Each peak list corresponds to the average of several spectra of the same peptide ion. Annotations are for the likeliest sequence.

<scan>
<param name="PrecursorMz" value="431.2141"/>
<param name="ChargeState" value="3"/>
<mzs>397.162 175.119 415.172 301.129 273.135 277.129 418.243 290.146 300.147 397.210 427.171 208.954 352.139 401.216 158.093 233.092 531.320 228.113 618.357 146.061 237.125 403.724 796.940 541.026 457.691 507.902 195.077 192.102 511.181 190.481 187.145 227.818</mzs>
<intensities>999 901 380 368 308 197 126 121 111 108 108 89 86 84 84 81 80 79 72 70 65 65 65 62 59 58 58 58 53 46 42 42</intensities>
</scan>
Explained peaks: 175.119 is y1 +R, 290.146 is y2 +D, 301.129 is b2 +HY, 415.172 is b3 +N, 158.093 is y1-NH3, 397.162 is b3-H2O, 273.135 is a2
Putative peptide: HYNPSLK(+162.05)DR - high, 99%
PTMs: a hexose on K7
Molecular formula: C55H86N16O20
Calculated monoisotopic mass: 1290.6204 Da
Order taken from the database: H1-Y2, P4-K7

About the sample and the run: Fragmentation type: HCD.